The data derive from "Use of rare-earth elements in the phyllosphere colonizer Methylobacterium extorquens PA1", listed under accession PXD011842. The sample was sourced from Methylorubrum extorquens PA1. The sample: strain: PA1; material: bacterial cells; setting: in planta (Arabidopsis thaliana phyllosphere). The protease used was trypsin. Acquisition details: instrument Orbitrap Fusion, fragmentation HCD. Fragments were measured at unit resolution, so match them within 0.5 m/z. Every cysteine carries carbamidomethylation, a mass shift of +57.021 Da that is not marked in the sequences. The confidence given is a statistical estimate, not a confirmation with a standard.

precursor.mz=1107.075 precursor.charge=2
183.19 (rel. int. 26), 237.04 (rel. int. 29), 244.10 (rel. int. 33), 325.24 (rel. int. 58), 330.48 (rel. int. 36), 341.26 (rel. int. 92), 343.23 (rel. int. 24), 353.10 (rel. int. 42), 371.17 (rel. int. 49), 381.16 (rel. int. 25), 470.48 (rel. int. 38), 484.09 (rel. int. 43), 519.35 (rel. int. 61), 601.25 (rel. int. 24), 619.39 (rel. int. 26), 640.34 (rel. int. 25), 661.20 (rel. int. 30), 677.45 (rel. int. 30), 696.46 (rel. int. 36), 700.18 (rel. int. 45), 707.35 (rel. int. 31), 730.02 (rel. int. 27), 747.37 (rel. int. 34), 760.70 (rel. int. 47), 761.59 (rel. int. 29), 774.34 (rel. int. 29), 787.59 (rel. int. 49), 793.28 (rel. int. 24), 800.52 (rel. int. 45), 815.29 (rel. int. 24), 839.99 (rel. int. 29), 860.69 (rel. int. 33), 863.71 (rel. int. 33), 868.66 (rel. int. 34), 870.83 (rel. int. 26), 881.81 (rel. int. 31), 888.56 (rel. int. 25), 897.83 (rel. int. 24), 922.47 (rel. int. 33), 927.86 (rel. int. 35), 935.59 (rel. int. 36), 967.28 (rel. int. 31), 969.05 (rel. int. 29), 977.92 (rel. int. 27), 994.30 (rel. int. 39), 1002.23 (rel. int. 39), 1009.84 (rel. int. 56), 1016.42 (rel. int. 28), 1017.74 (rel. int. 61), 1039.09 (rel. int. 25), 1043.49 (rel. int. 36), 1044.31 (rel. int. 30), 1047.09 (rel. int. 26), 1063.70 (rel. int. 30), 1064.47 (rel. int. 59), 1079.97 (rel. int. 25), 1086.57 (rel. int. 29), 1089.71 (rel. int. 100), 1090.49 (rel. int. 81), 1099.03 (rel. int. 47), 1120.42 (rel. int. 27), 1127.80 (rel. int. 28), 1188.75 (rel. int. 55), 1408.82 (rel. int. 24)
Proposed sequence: EAGLVFTSGYVSNQAGISTIAK, probable
Formula: C98H157N25O33 | Calculated mass: 2212.1376 Da | Matched intensity: 20% | Cleavages seen: 8 of 21
Peak labels: y5 = 519.35; y8 = 760.70; y9 = 888.56; y11 = 1089.71; y12 = 1188.75; y14 = 1408.82; b4 = 371.17; b5 = 470.48; b2-H2O = 183.19; a4 = 343.23; y8 isotope = 761.59